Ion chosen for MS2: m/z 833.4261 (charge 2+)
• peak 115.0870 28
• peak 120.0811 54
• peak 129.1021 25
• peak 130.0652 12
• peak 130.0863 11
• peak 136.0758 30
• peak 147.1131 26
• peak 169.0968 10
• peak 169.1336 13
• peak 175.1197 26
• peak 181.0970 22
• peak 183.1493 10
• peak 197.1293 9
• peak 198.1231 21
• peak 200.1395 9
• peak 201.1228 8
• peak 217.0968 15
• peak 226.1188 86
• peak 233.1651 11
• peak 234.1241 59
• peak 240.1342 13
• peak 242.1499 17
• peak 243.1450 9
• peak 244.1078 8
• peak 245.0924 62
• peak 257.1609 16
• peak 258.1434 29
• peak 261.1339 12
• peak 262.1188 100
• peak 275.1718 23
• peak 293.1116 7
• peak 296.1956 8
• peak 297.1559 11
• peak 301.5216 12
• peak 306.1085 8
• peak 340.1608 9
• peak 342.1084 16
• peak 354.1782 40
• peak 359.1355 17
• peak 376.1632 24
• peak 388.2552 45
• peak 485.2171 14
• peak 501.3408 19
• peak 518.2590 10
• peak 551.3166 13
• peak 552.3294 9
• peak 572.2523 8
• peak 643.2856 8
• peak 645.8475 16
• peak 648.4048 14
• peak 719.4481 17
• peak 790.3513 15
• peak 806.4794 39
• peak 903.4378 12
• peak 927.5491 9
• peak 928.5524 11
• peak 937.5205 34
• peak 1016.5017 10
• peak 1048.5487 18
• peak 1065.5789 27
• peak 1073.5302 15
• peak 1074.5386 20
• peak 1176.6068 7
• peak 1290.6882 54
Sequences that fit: {"NFNPQQMSAFILQK": 0.99}
Theoretical neutral mass: 1664.8345 Da; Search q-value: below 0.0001; Stretches of unproven order: N1-F2, P4-Q5
Assigned peaks: {"147.1131": "y1", "275.1718": "y2", "388.2552": "y3", "501.3408": "y4", "648.4048": "y5", "719.4481": "y6", "806.4794": "y7", "937.5205": "y8", "1065.5789": "y9", "1290.6882": "y11", "645.8475": "y11++", "262.1188": "b2", "376.1632": "b3", "129.1021": "y1-H2O", "130.0863": "y1-NH3", "257.1609": "y2-H2O", "258.1434": "y2-NH3", "1048.5487": "y9-NH3", "1176.6068": "y10-NH3", "244.1078": "b2-H2O", "245.0924": "b2-NH3", "359.1355": "b3-NH3", "234.1241": "a2", "198.1231": "int(PQ-CO)", "226.1188": "int(PQ)", "242.1499": "int(LQ)", "340.1608": "int(NPQ)", "354.1782": "int(PQQ)", "485.2171": "int(PQQM)", "572.2523": "int(PQQMS)", "643.2856": "int(PQQMSA)", "120.0811": "immonium F"}

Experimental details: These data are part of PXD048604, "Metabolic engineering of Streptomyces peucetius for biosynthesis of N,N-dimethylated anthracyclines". This sample is of Streptomyces peucetius subsp. caesius origin. Protein cleavage by trypsin. Instrument = Q Exactive HF; fragmentation = HCD.